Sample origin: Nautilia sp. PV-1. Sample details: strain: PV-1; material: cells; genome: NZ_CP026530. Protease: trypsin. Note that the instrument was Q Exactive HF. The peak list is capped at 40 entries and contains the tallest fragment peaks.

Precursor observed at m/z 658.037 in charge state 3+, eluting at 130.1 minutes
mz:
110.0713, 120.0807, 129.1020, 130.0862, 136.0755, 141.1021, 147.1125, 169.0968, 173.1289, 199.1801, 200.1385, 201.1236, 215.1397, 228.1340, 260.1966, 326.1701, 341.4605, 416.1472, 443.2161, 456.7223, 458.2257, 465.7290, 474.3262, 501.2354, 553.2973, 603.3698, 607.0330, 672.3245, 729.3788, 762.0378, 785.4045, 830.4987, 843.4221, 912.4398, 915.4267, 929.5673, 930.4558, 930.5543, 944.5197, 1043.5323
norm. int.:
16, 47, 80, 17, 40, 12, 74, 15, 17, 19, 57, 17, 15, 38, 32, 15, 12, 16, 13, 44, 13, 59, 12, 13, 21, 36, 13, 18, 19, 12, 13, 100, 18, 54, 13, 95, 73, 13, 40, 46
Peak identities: y1 +K 147.1125, y2 +I 260.1966, y4 +TI 474.3262, y5 +E 603.3698, y7 +NI 830.4987, y8 +V 929.5673, b7 729.3788, b8 +N 843.4221, b9 +S 930.4558, b9(2+) 465.7290, b10 +L 1043.5323, y1-H2O 129.1020, y1-NH3 130.0862, b5-H2O 553.2973, b9-H2O 912.4398, b9-H2O(2+) 456.7223, internal SL-CO 173.1289, internal NI-CO 200.1385, internal SL 201.1236, internal TI 215.1397, internal NI 228.1340, internal LAEE 443.2161, internal NIET 458.2257
Assignment: KLAEESANSLVNIETIIK [0.99]
Elemental formula: C86H150N22O30; Matched intensity: 74%; Backbone bonds with an ion: 9 of 17; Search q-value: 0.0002; Source protein: Mcp-domain signal transduction protein (NAMH_0441, B9L8A2); Residues: 264-281